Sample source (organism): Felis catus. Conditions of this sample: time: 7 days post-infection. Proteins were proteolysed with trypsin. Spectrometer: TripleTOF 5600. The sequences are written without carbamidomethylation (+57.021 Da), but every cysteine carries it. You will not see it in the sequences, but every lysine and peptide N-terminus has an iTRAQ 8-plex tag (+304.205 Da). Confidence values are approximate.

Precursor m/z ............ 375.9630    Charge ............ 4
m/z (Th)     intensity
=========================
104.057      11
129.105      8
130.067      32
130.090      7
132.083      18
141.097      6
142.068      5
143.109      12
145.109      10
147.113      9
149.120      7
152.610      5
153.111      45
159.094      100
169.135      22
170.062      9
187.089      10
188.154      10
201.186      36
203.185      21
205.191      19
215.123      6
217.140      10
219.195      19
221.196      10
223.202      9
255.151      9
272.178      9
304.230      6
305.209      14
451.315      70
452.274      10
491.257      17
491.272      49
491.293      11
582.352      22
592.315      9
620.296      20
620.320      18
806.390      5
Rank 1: ADEWLMK
Posterior probability: 0.99
PTMs: only the fixed ones | Chemical formula: C54[13C]14H109N15[15N]2O18S | Calculated mass: 1499.8268 Da | Share of listed intensity explained: 40% | Bonds covered: 5 of 6 | Residues whose order the peaks leave open: A1-D2
Labelled peaks: 159.094 = imm W, 305.209 = tag ion, 451.315 = y1, 491.272 = b2, 582.352 = y2, 592.315 = a3, 620.320 = b3, 806.390 = b4